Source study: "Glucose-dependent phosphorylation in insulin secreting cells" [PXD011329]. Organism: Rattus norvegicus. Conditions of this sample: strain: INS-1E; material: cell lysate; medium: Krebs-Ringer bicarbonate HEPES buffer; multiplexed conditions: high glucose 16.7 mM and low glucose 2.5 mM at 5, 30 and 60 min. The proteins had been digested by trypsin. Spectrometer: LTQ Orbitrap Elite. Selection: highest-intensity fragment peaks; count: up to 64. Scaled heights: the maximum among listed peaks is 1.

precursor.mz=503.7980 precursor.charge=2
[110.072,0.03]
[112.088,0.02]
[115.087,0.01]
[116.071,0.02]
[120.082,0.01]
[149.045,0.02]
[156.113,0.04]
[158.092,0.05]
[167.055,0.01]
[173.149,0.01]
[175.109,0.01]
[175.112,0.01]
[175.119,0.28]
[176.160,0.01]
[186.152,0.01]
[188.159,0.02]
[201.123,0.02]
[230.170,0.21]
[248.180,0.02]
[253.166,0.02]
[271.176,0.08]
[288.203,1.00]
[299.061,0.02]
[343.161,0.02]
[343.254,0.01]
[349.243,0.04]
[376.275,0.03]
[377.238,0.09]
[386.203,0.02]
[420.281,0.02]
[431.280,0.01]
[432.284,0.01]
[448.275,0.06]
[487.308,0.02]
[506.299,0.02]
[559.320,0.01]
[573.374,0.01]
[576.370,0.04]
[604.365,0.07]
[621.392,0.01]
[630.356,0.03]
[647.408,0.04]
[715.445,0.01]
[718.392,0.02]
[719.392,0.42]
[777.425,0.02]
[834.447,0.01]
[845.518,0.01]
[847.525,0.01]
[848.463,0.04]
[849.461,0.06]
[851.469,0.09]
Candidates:
1. (tmt)-FAGVDIR, good
Modified residues: a TMT 6/10/11-plex tag on the N-terminus
Elemental formula: C43[13C]4H76N11[15N]O12
Calculated monoisotopic mass: 1005.5810 Da
Precursor error: +0.4 ppm
Explained intensity: 78%
Backbone bonds with an ion: 5 of 6
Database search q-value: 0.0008
Order taken from the database: G3-V4
Marked peaks:
- 175.119: y1
- 288.203: y2
- 559.320: y5
- 630.356: y6
- 377.238: b1
- 448.275: b2
- 604.365: b4
- 719.392: b5
- 158.092: y1-NH3
- 271.176: y2-NH3
- 386.203: y3-NH3
- 349.243: a1
- 420.281: a2
- 576.370: a4
- 343.161: int AGVD
- 112.088: immonium R-NH3
- 120.082: immonium F
- 230.170: tag ion